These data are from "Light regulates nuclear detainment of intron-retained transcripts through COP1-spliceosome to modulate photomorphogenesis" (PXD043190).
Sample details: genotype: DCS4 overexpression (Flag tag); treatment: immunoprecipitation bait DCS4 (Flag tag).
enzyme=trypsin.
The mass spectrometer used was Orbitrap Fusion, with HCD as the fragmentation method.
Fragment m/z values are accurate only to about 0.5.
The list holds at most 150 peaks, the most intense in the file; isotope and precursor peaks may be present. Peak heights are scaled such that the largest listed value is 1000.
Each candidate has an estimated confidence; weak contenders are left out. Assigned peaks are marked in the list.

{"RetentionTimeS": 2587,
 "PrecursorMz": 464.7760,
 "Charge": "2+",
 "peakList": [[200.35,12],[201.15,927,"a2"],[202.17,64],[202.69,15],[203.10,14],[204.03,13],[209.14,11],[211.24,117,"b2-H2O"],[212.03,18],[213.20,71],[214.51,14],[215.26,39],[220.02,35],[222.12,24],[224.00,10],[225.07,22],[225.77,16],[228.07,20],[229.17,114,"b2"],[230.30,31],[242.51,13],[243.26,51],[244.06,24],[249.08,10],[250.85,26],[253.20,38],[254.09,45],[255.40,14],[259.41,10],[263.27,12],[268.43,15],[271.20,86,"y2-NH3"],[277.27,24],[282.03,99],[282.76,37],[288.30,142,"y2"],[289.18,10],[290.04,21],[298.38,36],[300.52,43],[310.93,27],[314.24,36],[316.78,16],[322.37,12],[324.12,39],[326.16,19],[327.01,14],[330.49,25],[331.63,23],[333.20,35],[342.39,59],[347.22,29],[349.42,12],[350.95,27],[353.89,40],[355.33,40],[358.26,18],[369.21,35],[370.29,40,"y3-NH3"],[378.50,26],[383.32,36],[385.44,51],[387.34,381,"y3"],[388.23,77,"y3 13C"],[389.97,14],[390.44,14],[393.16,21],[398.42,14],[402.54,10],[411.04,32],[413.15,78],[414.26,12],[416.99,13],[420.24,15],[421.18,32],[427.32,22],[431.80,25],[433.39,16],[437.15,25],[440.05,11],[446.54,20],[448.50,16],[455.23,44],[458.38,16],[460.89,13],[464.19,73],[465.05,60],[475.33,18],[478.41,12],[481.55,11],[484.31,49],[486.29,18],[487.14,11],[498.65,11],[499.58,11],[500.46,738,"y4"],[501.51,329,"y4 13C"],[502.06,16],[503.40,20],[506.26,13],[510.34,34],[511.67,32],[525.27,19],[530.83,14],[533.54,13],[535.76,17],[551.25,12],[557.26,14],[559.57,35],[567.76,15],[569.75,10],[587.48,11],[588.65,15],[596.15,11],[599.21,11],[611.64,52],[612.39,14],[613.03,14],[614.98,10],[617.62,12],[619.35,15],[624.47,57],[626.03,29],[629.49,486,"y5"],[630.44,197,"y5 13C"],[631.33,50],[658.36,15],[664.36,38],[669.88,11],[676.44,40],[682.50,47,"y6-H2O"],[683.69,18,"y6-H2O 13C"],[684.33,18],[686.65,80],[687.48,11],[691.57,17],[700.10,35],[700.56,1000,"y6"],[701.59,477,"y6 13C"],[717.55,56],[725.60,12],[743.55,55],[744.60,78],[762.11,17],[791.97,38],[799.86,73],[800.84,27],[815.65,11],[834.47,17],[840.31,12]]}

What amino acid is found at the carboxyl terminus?
That is arginine (R).

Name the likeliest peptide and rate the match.
EVAEIVLR (confident)

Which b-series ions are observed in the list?
b2.

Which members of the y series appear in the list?
y2, y3, y4, y5 and y6.

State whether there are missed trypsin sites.
The peptide contains none.